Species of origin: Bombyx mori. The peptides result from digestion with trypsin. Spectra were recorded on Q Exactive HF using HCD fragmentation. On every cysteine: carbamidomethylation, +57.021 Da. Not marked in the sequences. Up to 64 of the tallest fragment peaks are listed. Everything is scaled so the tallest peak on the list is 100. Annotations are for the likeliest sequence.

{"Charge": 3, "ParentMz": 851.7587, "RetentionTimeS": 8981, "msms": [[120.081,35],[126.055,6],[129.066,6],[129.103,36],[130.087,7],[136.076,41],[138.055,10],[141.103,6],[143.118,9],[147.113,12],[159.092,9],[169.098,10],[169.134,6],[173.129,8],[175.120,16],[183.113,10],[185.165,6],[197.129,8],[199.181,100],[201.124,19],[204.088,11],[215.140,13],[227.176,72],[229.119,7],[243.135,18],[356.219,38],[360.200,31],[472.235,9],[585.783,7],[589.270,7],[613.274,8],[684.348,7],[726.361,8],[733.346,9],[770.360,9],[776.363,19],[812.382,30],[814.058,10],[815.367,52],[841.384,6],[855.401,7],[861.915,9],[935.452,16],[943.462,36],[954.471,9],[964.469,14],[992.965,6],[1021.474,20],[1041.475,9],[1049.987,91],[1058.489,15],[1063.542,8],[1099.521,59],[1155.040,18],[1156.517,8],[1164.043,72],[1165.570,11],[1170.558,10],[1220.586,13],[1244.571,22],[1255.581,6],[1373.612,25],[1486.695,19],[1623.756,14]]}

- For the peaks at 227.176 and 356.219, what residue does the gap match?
  The interval measures 129.043 and matches glutamate (E), residue mass 129.043.

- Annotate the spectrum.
  175.120,y1 +R
360.200,y4 +GGA
589.270,y6 +ND
815.367,y8 +PE
943.462,y9 +K
472.235,y9++
1058.489,y10 +D
1244.571,y11 +W
1373.612,y12 +E
1486.695,y13 +L
1623.756,y14 +H
812.382,y14++
861.915,y15++ +V
935.452,y16++ +F
992.965,y17++ +D
1021.474,y18++ +G
1049.987,y19++ +G
1099.521,y20++ +V
733.346,y20+++
1164.043,y21++ +E
776.363,y21+++
1220.586,y22++ +L
814.058,y22+++
227.176,b2 +IL
356.219,b3 +E
1155.040,y21-H2O++
199.181,a2
129.066,internal-GA
201.124,internal-EV-CO
215.140,internal-LE-CO
229.119,internal-EV
243.135,internal-LE
120.081,imm. F
159.092,imm. W

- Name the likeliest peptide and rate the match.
    ILEVGGDFVHLEWDKPENDGGAR, 0.99